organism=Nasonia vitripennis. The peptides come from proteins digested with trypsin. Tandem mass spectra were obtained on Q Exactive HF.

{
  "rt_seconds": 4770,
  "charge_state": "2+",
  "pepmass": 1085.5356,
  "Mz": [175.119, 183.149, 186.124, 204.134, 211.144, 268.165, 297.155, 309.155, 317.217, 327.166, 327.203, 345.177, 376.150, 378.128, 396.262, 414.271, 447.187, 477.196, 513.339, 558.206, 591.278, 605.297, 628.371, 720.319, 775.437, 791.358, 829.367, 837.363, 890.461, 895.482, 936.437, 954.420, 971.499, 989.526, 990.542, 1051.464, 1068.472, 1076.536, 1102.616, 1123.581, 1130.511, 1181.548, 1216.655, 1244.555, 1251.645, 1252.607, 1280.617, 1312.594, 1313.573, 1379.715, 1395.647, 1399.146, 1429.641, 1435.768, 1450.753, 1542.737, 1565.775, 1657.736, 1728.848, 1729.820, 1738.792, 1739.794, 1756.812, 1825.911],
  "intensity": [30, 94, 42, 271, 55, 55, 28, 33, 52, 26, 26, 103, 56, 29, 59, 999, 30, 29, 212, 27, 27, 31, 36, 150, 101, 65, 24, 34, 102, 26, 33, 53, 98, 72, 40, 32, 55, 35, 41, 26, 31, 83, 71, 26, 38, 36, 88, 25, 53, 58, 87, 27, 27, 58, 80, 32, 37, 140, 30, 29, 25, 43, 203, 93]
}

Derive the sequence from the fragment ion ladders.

The precursor at m/z 1085.5356 with charge 2+ has a neutral mass of 2169.057 Da.

Reading the y ions from the C-terminus, with water plus a proton (19.018) as the start:
y2 204.134: +185.116 = tentatively G + K, order unknown
y3 317.217: +113.083 = L/I
y4 414.271: +97.054 = P
y5 513.339: +99.068 = V
y6 628.371: +115.032 = D
y7 775.437: +147.066 = F
y8 890.461: +115.024 = D
y9 989.526: +99.065 = V
y10 1102.616: +113.090 = L/I
y11 1216.655: +114.039 = N
y12 1379.715: +163.060 = Y
y13 1450.753: +71.038 = A
y14 1565.775: +115.022 = D
y15 1728.848: +163.073 = Y
y16 1825.911: +97.063 = P
Delta mass, final y ion to intact peptide (MH+): 344.15 = residues not identified by this step

Take a proton (1.007) as the start and read the b series from the N-terminus:
b? 345.177: +344.170 = residues not identified by this step
b? 605.297: +260.120 = tentatively L/I + M(+15.99), or P + Y, order unknown
b? 720.319: +115.022 = D
b? 791.358: +71.039 = A
b? 954.420: +163.062 = Y
b? 1068.472: +114.052 = N
b? 1181.548: +113.076 = L/I
b? 1280.617: +99.069 = V
b? 1395.647: +115.030 = D
b? 1657.736: +262.089 = tentatively D + F, or M + M, order unknown
b? 1756.812: +99.076 = V

These singly charged ions give only part of the sequence: [344.170]PYDAYNLVDFDVPL[185.116]. Mass does not tell L from I, so L stands for either.

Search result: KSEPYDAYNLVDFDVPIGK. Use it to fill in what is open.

344.170 Da is KSE, whose residues add up to 344.170.
185.116 Da is GK, whose residues add up to 185.116.
Peptide mass: 2169.063 Da (calculated).

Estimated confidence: confident, 99%
Explained peaks:
204.134 → y2
317.217 → y3
414.271 → y4
513.339 → y5
628.371 → y6
775.437 → y7
890.461 → y8
989.526 → y9
1102.616 → y10
1216.655 → y11
1379.715 → y12
1450.753 → y13
1565.775 → y14
1728.848 → y15
1825.911 → y16
345.177 → b3
605.297 → b5
720.319 → b6
791.358 → b7
954.420 → b8
1068.472 → b9
1181.548 → b10
591.278 → b10²⁺
1280.617 → b11
1395.647 → b12
1657.736 → b14
829.367 → b14²⁺
1756.812 → b15
186.124 → y2-H2O
396.262 → y4-H2O
327.166 → b3-H2O
1738.792 → b15-H2O
1739.794 → b15-NH3
1076.536 → parent-H2O²⁺
183.149 → internal PI-CO
211.144 → internal PI
268.165 → internal PIG
327.203 → internal NLV
376.150 → internal PYD
378.128 → internal DFD
447.187 → internal PYDA
477.196 → internal SEPY